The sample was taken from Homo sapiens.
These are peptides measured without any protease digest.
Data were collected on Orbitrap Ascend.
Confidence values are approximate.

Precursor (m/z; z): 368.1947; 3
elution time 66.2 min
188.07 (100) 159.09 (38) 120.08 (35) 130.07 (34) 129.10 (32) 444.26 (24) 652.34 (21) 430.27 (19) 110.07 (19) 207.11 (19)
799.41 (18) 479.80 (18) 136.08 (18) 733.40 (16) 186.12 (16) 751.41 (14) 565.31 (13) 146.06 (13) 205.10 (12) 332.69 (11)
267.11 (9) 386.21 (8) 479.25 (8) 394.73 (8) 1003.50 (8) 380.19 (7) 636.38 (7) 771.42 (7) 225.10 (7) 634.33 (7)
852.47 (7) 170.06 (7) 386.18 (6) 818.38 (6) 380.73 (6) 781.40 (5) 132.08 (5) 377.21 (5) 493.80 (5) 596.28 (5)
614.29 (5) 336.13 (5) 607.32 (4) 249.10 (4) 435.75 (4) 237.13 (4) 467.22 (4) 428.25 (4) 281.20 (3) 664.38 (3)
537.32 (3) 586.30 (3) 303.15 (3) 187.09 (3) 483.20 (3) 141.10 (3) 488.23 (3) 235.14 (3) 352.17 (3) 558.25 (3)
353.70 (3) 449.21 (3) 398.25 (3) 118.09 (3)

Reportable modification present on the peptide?
None to report.

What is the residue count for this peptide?
Its length is 9 residues.

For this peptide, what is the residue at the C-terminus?
That is tryptophan (W).

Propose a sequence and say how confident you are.
VGKIEHSFW 99%

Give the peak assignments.
205.10 y1
352.17 y2
818.38 y6
1003.50 y8
664.38 b6
332.69 b6++
751.41 b7
187.09 y1-H2O
558.25 y4-H2O
733.40 b7-H2O
129.10 a2
636.38 a6
380.19 IEH internal
428.25 GKIE internal
467.22 IEHS internal
110.07 Imm-H
120.08 Imm-F
159.09 Imm-W

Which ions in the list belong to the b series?
b6 and b7.

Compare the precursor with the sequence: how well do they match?
With a calculated m/z of 368.1942, the error comes to +1.4 ppm.

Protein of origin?
DNA damage-binding protein 1 (DDB1, Q16531), residues 1065 to 1073.

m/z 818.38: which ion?
It is y6 at m/z 818.38: the last 6 residues (IEHSFW), charge 1+.